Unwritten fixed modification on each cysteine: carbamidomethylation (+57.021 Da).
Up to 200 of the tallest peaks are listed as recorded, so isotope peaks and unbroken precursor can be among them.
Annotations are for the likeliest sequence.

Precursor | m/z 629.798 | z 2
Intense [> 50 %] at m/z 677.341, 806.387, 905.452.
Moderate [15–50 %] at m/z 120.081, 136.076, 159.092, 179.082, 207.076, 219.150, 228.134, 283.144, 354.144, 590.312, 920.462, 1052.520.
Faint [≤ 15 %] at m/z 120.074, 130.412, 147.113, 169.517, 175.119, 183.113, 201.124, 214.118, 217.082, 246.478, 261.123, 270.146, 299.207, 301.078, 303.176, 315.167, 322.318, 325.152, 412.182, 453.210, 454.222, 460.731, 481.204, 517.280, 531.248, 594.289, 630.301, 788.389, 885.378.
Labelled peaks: 175.119 -> y1, 590.312 -> y6, 677.341 -> y7, 806.387 -> y8, 905.452 -> y9, 1052.520 -> y10, 207.076 -> b1, 354.144 -> b2, 453.210 -> b3, 179.082 -> a1, 217.082 -> internal ES, 120.081 -> imm. F, 136.076 -> imm. Y
Interpretation: (carb)-YFVESGAMGVR, probability 85%
Monoisotopic mass: 1257.5812 Da; Share of listed intensity explained: 64%; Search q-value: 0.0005; From protein: T-complex protein 1 subunit alpha (LOC113496858, A0A7E5VV65); Protein positions: 302-312; Species: Trichoplusia ni; Precursor neutral mass: 1257.581 Da; Order taken from the database: G6-V10

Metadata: Species in the dataset: Spodoptera frugiperda and Trichoplusia ni. Sample conditions: strain: High Five; material: cells; extract: tryptic peptides, high pH reversed-phase prefractionated; method: MaxQuant Andromeda peak list, HCD FTMS. Protease: trypsin. Fragment peaks have been charge-reduced to 1+ wherever their charge could be determined.